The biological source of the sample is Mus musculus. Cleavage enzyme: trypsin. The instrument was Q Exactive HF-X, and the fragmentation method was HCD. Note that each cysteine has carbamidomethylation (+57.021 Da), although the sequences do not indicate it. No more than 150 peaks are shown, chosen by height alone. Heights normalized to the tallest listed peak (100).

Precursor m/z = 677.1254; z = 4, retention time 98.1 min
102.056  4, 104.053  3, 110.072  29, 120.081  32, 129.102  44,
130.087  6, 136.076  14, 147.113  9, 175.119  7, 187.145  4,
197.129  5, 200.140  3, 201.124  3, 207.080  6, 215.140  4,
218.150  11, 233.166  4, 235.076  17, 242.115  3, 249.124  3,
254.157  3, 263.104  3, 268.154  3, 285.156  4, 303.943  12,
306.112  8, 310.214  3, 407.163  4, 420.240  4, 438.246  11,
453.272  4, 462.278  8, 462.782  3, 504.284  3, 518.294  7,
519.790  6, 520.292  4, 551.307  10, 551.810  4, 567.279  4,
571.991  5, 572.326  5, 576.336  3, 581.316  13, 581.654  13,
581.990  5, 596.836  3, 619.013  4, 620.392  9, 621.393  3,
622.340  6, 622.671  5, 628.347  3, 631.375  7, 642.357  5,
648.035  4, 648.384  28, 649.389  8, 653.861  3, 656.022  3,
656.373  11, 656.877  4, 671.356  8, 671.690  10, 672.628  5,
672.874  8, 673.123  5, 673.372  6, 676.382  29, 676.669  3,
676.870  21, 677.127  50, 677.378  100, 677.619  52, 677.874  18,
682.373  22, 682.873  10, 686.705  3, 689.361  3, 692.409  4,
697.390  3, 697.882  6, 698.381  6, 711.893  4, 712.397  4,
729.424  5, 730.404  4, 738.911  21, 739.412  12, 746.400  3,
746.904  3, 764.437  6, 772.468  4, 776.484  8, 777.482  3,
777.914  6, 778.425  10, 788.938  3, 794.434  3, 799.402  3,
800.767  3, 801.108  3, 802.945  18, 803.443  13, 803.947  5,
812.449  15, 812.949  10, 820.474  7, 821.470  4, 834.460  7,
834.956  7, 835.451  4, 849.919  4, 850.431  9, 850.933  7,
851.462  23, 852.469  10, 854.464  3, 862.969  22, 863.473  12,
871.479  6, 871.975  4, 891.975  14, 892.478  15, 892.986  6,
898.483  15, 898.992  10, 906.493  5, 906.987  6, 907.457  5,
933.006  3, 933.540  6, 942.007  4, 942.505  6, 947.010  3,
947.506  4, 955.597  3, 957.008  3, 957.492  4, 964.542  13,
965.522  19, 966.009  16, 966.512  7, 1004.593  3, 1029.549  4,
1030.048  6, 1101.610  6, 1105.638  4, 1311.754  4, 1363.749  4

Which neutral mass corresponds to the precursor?
2704.472 Da, from (m/z − 1.00728) × 4.

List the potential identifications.
RPPSPIKFDLNEPLHLSFLQSAAK (0.99)

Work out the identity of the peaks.
ion	m/z
imm E	102.056
imm H	110.072
imm F	120.081
y1-H2O	129.102
y1-NH3	130.087
y1	147.113
y2-H2O	200.140
y2-NH3	201.124
y2	218.150
b2	254.157
internal FD	263.104
b5++	268.154
b4-H2O	420.240
b4	438.246
b8-H2O++	453.272
b8++	462.278
b8++ 13C	462.782
y5	504.284
b9++	519.790
b9++ 13C	520.292
y10++	551.307
y10++ 13C	551.810
b10++	576.336
b15+++	581.316
b15+++ 13C	581.654
b15+++ 13C2	581.990
b16+++	619.013
a6	620.392
a6 13C	621.393
b17+++	648.035
b6	648.384
b6 13C	649.389
y12++	656.373
y12++ 13C	656.877
precursor-H2O++++	672.628
precursor-NH3++++	672.874
precursor-NH3++++ 13C	673.123
precursor-NH3++++ 13C2	673.372
precursor++++	677.127
precursor++++ 13C	677.378
y18+++	686.705
b12-NH3++	689.361
b12++	697.882
b12++ 13C	698.381
y13-H2O++	711.893
y13-NH3++	712.397
b13++	746.400
b13++ 13C	746.904
y7	764.437
b7	776.484
b7 13C	777.482
y14++	777.914
b14-NH3++	794.434
b14++	802.945
b14++ 13C	803.443
b14++ 13C2	803.947
y15++	834.460
y15++ 13C	834.956
y15++ 13C2	835.451
y8	851.462
y8 13C	852.469
b15-NH3++	862.969
b15-NH3++ 13C	863.473
b15++	871.479
b15++ 13C	871.975
y16++	891.975
y16++ 13C	892.478
y16++ 13C2	892.986
y9-NH3	947.506
y17-NH3++	957.008
y9	964.542
y17++	965.522
y18++	1029.549
y18++ 13C	1030.048
y10	1101.610
y12	1311.754

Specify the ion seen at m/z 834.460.
The peak at m/z 834.460 comes from y15++, that is, the last 15 residues (LNEPLHLSFLQSAAK), charge 2+.

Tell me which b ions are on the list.
b2, b4, b5, b6, b7, b8, b9, b10, b12, b13, b14, b15, b16 and b17.